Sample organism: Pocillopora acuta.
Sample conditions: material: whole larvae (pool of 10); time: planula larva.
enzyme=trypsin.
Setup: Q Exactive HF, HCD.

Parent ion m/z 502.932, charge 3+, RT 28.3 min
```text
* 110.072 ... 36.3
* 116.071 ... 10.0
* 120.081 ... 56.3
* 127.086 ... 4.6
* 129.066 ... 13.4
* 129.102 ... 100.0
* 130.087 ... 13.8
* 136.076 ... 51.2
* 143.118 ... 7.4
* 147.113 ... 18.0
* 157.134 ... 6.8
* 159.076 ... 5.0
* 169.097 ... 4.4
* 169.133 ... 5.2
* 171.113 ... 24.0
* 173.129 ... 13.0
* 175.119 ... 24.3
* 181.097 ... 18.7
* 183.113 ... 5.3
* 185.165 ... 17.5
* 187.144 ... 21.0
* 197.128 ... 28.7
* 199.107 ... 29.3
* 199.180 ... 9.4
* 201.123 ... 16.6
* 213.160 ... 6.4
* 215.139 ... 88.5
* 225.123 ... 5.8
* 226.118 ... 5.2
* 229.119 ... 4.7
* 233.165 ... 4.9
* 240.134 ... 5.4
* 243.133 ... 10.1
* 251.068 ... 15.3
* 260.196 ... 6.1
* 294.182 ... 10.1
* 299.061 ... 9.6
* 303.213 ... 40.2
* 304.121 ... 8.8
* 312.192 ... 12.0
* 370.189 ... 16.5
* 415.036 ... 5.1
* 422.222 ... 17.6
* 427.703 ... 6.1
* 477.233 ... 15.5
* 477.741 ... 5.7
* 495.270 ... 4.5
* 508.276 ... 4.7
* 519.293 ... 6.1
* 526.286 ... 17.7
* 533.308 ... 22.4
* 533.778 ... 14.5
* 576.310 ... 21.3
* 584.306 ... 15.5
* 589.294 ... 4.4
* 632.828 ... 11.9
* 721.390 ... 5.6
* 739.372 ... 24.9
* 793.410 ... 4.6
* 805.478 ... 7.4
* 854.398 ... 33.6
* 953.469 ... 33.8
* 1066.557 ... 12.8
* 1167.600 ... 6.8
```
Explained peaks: 215.139 a2, 136.076 imm(Y), 303.213 y2, 953.469 y8, 854.398 y7, 199.107 internal PT, 739.372 y6, 175.119 y1, 171.113 internal PT-CO, 576.310 y5, 181.097 internal PT-H2O, 526.286 internal PTIVD, 422.222 y11+++, 185.165 internal IV-CO, 370.189 y6++, 477.233 y8++, 584.306 y10++, 533.778 y9++, 1066.557 y9, 312.192 a3, 632.828 y11++, 243.133 b2, 1167.600 y10, 213.160 internal IV, 427.703 y7++, 519.293 y4, 225.123 b2-H2O, 159.076 internal GT
Interpretation: EIPTIVDYGTDKR, 99%
Molecular formula: C66H107N17O23; Share of listed intensity explained: 54%; Backbone bonds with an ion: 10 of 12; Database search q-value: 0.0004; Measured neutral mass: 1505.774 Da